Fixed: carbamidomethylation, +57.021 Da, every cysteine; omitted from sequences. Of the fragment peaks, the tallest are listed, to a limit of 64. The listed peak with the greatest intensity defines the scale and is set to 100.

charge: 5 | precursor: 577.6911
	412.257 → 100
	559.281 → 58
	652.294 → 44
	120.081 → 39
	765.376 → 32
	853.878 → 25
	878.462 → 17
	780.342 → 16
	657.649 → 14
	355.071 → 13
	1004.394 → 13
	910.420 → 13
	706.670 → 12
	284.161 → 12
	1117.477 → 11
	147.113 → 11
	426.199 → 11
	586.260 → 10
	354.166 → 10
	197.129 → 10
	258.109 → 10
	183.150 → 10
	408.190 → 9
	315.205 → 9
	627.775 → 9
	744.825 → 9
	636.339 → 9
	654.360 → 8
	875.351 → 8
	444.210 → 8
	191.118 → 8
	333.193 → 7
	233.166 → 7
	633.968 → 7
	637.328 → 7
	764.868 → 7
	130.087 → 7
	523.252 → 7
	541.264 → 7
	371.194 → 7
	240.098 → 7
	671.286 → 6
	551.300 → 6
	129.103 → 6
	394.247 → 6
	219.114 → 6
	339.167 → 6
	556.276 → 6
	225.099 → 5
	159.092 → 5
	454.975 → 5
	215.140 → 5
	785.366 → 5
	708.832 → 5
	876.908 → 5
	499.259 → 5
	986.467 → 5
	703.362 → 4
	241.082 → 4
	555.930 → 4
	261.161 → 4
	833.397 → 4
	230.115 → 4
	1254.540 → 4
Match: ELNSPILFAFSHLESSDGEAGRDPPAK (confidence 90%)
Theoretical neutral mass: 2883.4039 Da; Bond coverage: 12 of 26; Source protein: Adhesion G protein-coupled receptor E5 (ADGRE5, P48960); Protein's organism: Homo sapiens; Measured neutral mass: 2883.419 Da
Annotation:
mz,ion
147.113,y_1
315.205,y_3
412.257,y_4
499.259,y_10 2+
764.868,y_15 2+
833.397,y_16 2+
555.930,y_16 3+
876.908,y_17 2+
633.968,y_18 3+
657.649,y_19 3+
706.670,y_20 3+
444.210,b_4
541.264,b_5
129.103,y_1-H2O
130.087,y_1-NH3
394.247,y_4-H2O
333.193,y_6-H2O 2+
339.167,b_3-H2O
426.199,b_4-H2O
523.252,b_5-H2O
636.339,b_6-H2O
215.140,a_2
240.098,int(GEA-H2O)
258.109,int(GEA)
120.081,imm(F)

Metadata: Source organism: Homo sapiens. Peptides were generated by digestion with trypsin. How were the ions fragmented? By HCD.